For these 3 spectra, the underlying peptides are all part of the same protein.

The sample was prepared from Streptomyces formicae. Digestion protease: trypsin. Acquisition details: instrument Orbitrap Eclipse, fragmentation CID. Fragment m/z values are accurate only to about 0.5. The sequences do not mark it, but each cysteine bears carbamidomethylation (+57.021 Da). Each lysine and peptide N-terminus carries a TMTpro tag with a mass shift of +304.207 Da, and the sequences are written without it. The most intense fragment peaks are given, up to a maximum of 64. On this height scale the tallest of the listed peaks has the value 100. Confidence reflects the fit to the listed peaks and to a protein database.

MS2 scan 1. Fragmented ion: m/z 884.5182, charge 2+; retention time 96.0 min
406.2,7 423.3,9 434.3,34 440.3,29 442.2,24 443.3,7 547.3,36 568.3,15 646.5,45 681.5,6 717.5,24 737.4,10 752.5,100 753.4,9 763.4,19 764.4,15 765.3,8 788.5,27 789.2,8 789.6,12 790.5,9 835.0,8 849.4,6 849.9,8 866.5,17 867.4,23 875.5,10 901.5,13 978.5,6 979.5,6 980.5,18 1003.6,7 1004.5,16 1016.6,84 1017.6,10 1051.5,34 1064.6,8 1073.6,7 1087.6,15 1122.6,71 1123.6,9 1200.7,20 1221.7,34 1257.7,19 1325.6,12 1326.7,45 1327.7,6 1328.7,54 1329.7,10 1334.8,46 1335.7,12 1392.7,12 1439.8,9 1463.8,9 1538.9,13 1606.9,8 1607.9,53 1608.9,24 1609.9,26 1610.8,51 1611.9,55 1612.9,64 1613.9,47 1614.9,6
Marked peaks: y(4)+ = 440.3; y(6)+ +GA = 568.3; y(7)+ +L = 681.5; y(8)+ +A = 752.5; y(9)+ +D = 867.4; y(10)+ +L = 980.5; y(11)+ +A = 1051.5; y(12)+ +A = 1122.6; y(13)+ +V = 1221.7; y(14)+ +L = 1334.8; b(1)+ +E = 434.3; b(2)+ +L = 547.3; b(3)+ +V = 646.5; b(4)+ +A = 717.5; b(5)+ +A = 788.5; b(6)+ +L = 901.5; b(7)+ +D = 1016.6; b(8)+ +A = 1087.6; b(9)+ +L = 1200.7; b(10)+ +G = 1257.7; b(11)+ +A = 1328.7; y(4)-NH3+ = 423.3; y(9)-H2O+ = 849.4; a(1)+ = 406.2; p-H2O++ = 875.5; y(8)+ M+1 = 753.4; b(7)+ M+1 = 1017.6; y(12)+ M+1 = 1123.6; b(11)+ M+1 = 1329.7; y(14)+ M+1 = 1335.7
Proposed peptides: {"ELVAALDALGAPPAR": "almost certain"}

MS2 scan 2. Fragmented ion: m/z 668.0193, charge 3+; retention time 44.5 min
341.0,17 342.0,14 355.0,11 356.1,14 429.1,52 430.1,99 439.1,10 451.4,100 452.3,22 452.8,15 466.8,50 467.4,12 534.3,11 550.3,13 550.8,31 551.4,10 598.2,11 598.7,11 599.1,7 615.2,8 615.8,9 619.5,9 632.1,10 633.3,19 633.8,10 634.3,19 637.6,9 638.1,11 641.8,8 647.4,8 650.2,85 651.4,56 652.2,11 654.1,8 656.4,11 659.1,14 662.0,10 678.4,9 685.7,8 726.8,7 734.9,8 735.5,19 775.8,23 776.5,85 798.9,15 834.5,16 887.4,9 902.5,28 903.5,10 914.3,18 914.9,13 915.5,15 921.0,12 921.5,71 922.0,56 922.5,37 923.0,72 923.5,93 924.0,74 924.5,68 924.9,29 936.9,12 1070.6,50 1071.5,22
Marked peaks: y(5)+ = 534.3; y(6)+ +L = 647.4; y(9)+ +PGT = 902.5; y(11)+ +PA = 1070.6; b(6)++ = 466.8; b(8)++ +PA = 550.8; b(11)++ +PGT = 678.4; b(12)++ +L = 734.9; b(14)++ +GA = 798.9; b(15)++ +A = 834.5; b(12)-NH3++ = 726.8; y(9)+ M+1 = 903.5; y(11)+ M+1 = 1071.5
Proposed peptides: {"ASRPSEPAPGTLGAACR": "almost certain"}

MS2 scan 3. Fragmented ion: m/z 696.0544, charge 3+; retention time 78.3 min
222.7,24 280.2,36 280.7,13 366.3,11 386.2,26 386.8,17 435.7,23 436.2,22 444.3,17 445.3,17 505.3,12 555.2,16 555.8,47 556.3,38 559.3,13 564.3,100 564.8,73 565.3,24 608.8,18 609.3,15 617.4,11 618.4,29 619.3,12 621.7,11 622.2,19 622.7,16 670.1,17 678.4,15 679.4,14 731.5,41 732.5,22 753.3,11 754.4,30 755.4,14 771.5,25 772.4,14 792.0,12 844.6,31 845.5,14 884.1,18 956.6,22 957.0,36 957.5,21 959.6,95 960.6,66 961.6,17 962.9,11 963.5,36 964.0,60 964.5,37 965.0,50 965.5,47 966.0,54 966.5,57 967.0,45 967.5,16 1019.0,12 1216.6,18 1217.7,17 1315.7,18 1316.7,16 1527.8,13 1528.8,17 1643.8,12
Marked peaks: y(3)+ +LRR = 444.3; y(3)++ = 222.7; y(4)+ +D = 559.3; y(4)++ = 280.2; y(6)+ +PD = 771.5; y(6)++ = 386.2; y(7)++ +V = 435.7; y(9)++ +QE = 564.3; y(10)++ +D = 622.2; y(11)++ +L = 678.4; b(2)+ +AE = 505.3; b(3)+ +L = 618.4; b(4)+ +L = 731.5; b(4)++ = 366.3; b(5)+ +L = 844.6; b(6)+ +D = 959.6; b(8)+ +QE = 1216.6; b(8)++ = 608.8; b(9)+ +V = 1315.7; b(11)+ +PD = 1527.8; b(14)++ +DLR = 957.0; y(6)-H2O+ = 753.3; y(6)-NH3+ = 754.4; b(3)+ M+1 = 619.3; b(4)+ M+1 = 732.5; y(6)-NH3+ M+1 = 755.4; y(6)+ M+1 = 772.4; b(5)+ M+1 = 845.5; b(6)+ M+1 = 960.6; b(8)+ M+1 = 1217.7; b(9)+ M+1 = 1316.7
Proposed peptides: {"AELLLDQEVPDDLRR": "almost certain"}

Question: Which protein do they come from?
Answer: Uncharacterized protein (KY5_6299c, A0A291QIG5).

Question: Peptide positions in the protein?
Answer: AELLLDQEVPDDLRR (8-22), ELVAALDALGAPPAR (23-37), ASRPSEPAPGTLGAACR (86-102).

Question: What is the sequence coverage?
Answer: Coverage by residue: 47 of 162 (29%).